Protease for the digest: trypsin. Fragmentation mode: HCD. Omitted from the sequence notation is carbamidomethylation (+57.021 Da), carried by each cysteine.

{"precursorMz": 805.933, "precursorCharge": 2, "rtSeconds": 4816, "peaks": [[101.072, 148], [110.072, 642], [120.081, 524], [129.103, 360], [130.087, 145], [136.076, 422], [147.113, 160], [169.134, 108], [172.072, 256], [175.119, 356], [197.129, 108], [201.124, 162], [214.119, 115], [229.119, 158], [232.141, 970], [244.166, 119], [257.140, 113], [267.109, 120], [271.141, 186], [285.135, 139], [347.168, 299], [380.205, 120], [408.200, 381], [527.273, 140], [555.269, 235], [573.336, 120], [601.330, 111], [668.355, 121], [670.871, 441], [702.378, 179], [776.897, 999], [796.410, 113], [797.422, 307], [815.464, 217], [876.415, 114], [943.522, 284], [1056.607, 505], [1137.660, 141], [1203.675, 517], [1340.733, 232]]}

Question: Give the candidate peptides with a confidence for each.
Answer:
#1 NGVHFLQLELIN(deam)GR (0.99)

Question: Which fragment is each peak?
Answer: y1 = 175.12 | y2 = 232.14 | y3 = 347.17 | y5 = 573.34 | y6 = 702.38 | y7 = 815.46 | y8 = 943.52 | y9 = 1056.61 | y10 = 1203.68 | y11 = 1340.73 | y11^2 = 670.87 | b2 = 172.07 | b3 = 271.14 | b4 = 408.20 | b5 = 555.27 | b6 = 668.36 | b7 = 796.41 | a4 = 380.21 | a5 = 527.27 | p-NH3^2 = 797.42 | int(IN(deam)-CO) = 201.12 | int(IN(deam)) = 229.12 | int(HF-CO) = 257.14 | int(HF) = 285.14 | imm Q = 101.07 | imm H = 110.07 | imm F = 120.08

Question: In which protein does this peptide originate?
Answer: Guanine nucleotide-exchange factor SEC12 (PREB, Q9HCU5), residues 43 to 56.

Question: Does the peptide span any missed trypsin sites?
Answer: Missed sites: 0.